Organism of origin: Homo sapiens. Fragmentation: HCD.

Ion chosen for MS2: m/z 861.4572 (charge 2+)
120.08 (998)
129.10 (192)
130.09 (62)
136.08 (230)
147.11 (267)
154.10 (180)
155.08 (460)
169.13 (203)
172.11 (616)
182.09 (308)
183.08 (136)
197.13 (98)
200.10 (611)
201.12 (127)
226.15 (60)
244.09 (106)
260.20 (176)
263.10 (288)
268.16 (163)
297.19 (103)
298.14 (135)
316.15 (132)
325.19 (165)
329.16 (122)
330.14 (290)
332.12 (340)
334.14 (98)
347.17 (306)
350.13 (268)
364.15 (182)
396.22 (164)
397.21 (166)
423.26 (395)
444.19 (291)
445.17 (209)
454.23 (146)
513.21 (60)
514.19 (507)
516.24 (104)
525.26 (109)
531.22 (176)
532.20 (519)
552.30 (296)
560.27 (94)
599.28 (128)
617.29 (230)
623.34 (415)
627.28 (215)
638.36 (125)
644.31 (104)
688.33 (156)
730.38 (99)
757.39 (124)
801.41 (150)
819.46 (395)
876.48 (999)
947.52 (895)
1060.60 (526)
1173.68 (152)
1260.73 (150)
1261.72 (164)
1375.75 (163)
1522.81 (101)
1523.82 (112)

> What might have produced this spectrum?
1. QAFDSLLAGPVAEYLK, secure, 99%

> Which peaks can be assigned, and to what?
147.11  y1
260.20  y2
423.26  y3
552.30  y4
623.34  y5
819.46  y7
876.48  y8
947.52  y9
1060.60  y10
1173.68  y11
1375.75  y13
1522.81  y14
200.10  b2
347.17  b3
129.10  y1-H2O
130.09  y1-NH3
182.09  b2-H2O
183.08  b2-NH3
329.16  b3-H2O
330.14  b3-NH3
444.19  b4-H2O
445.17  b4-NH3
531.22  b5-H2O
532.20  b5-NH3
644.31  b6-H2O
757.39  b7-H2O
172.11  a2
155.08  int. GP
169.13  int. PV-CO
197.13  int. PV
201.12  int. SL
263.10  int. FD
268.16  int. PVA
298.14  int. DSL-H2O
316.15  int. DSL
325.19  int. AGPV
332.12  int. FDS-H2O
334.14  int. AFD
350.13  int. FDS
364.15  int. AEY
397.21  int. PVAE
560.27  int. PVAEY
120.08  F immonium
136.08  Y immonium
1523.82  y14 iso1

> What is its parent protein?
Adenylyl cyclase-associated protein 1 (CAP1, Q01518), residues 45 to 60.